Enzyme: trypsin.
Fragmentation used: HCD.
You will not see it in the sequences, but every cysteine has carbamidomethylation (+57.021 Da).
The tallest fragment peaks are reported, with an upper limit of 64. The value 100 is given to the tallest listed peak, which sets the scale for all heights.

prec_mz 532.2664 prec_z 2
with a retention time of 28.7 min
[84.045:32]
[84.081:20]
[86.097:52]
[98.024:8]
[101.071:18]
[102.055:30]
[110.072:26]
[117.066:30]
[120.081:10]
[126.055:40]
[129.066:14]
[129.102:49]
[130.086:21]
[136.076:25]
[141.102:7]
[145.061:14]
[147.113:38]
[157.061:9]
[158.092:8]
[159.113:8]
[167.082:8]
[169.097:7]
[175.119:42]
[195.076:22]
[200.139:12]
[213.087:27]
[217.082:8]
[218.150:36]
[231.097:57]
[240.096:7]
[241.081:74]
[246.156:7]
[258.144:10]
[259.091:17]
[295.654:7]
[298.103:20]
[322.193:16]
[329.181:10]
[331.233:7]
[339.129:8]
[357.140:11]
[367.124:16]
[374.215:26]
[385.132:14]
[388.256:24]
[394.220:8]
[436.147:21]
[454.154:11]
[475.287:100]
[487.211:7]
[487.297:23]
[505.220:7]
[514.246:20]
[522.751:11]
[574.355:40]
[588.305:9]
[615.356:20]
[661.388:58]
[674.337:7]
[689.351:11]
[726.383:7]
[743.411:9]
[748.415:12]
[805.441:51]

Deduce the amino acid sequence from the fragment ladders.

Charge 2+ and m/z 532.2664 put the neutral mass of the precursor at 1062.518 Da.

The y series goes from the C-terminus, and its starting value is water plus a proton (19.018):
y1 147.113: +128.095 = K
y2 218.150: +71.037 = A
y3 331.233: +113.083 = L/I
y4 388.256: +57.023 = G
y5 475.287: +87.031 = S
y6 574.355: +99.068 = V
y7 661.388: +87.033 = S
y8 748.415: +87.027 = S
y9 805.441: +57.026 = G
Intact peptide (MH+) less the final y ion: 258.08 = perhaps E + E

Result: <258.08>GSSVSGLAK, incomplete where a mass is shown. Leu and Ile weigh the same, so both are written L.

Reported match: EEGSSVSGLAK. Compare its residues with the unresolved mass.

258.08 Da is EE, whose residues add up to 258.085.
Its calculated mass is 1062.519 Da, and the precursor gives 1062.518.

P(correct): 99%
Marked peaks: 147.11 = y1 +K; 218.15 = y2 +A; 331.23 = y3 +L; 388.26 = y4 +G; 475.29 = y5 +S; 574.36 = y6 +V; 661.39 = y7 +S; 748.42 = y8 +S; 805.44 = y9 +G; 259.09 = b2 +EE; 129.10 = y1-H2O; 130.09 = y1-NH3; 200.14 = y2-H2O; 322.19 = y7-H2O^2; 394.22 = y9-H2O^2; 241.08 = b2-H2O; 298.10 = b3-H2O; 385.13 = b4-H2O; 102.06 = a1; 231.10 = a2; 117.07 = int(GS-CO); 145.06 = int(GS); 258.14 = int(SGL); 329.18 = int(SGLA); 84.05 = imm(E-H2O); 84.08 = imm(K-NH3); 86.10 = imm(L/I)